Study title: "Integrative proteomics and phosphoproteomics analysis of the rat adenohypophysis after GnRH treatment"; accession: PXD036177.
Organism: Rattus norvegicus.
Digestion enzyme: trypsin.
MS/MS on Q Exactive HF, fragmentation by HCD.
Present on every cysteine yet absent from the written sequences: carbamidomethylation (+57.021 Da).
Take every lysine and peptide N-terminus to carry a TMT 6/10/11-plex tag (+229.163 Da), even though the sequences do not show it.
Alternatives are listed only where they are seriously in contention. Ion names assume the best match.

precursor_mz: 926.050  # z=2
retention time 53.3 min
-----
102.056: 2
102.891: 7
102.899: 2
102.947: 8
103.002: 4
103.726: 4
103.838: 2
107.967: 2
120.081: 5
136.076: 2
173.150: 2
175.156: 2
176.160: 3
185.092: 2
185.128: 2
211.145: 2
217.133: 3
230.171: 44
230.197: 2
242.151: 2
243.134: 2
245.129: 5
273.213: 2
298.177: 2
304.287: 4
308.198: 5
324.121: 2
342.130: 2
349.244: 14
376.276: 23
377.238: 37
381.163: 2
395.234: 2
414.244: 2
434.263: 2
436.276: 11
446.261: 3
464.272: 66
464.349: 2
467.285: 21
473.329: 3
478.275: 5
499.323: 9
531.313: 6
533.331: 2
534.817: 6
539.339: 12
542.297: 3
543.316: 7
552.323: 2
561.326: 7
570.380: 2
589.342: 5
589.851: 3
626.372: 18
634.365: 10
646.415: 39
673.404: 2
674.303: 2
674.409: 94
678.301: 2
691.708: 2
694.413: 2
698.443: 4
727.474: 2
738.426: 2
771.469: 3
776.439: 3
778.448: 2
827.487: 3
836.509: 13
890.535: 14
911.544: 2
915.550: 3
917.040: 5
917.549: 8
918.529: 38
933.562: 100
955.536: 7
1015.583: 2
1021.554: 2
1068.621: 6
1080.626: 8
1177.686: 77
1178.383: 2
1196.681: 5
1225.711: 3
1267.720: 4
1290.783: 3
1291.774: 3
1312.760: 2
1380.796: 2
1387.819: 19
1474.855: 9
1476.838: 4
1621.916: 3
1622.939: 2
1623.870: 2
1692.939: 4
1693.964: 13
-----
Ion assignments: 376.276 [y1 +K], 539.339 [y2 +Y], 626.372 [y3 +S], 836.509 [y5 +PL], 933.562 [y6 +P], 467.285 [y6(2+)], 1080.626 [y7 +F], 1177.686 [y8 +P], 589.342 [y8(2+)], 1387.819 [y10 +PI], 694.413 [y10(2+)], 1474.855 [y11 +S], 377.238 [b1 +F], 464.272 [b2 +S], 561.326 [b3 +P], 674.409 [b4 +I], 771.469 [b5 +P], 918.529 [b6 +F], 1015.583 [b7 +P], 1225.711 [b9 +PL], 1312.760 [b10 +S], 915.550 [y6-H2O], 446.261 [b2-H2O], 543.316 [b3-H2O], 349.244 [a1], 436.276 [a2], 533.331 [a3], 646.415 [a4], 890.535 [a6], 917.040 [parent-H2O(2+)], 185.092 [int SP], 211.145 [int PI], 217.133 [int PF-CO], 245.129 [int PF], 298.177 [int SPI], 308.198 [int PIP], 552.323 [int PIPFP], 120.081 [immonium F], 136.076 [immonium Y], 230.171 [cleaved tag], 917.549 [parent-H2O(2+) isotope]
Top candidate: FSPIPFPPLSYK [firm, 99%]
Modified residues: only the fixed ones
Molecular formula: C87[13C]8H141N15[15N]2O20
Calculated mass: 1850.0748 Da
Explained intensity: 79%
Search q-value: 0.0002
Protein: Pre-mRNA-processing-splicing factor 8 (Prpf8, G3V6H2)
Observed mass: 1850.085 Da
Stretches of unproven order: P8-L9